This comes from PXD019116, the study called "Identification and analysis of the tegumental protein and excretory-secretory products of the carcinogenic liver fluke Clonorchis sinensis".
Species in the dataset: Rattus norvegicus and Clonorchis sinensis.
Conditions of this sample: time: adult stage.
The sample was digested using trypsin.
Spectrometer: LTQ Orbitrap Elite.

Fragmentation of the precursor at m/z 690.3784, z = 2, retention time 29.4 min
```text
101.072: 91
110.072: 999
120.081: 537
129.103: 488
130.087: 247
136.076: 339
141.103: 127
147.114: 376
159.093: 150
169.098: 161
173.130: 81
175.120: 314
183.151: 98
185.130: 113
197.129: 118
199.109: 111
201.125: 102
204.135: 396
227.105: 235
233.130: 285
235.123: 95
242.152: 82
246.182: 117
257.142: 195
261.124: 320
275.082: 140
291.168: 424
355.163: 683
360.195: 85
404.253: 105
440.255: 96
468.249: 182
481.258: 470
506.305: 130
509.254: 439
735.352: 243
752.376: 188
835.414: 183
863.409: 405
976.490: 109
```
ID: [-17.0265]-QLFHPEQIISGK 0.50; or [-17.0265]-QLFHPEQLISGK 0.50
The I/L forms fit the peaks equally well.
Observed mass: 1378.742 Da
Assigned peaks for the first candidate: 147.114 is y1, 204.135 is y2, 291.168 is y3, 404.253 is y4, 509.254 is b4, 735.352 is b6, 863.409 is b7, 976.490 is b8, 129.103 is y1-H2O, 130.087 is y1-NH3, 355.163 is b3-NH3, 197.129 is a2, 481.258 is a4, 835.414 is a7, 173.130 is IS-CO internal, 199.109 is PE-CO internal, 201.125 is IS internal, 227.105 is PE internal, 242.152 is QI internal, 468.249 is PEQI internal, 101.072 is immonium Q, 110.072 is immonium H, 120.081 is immonium F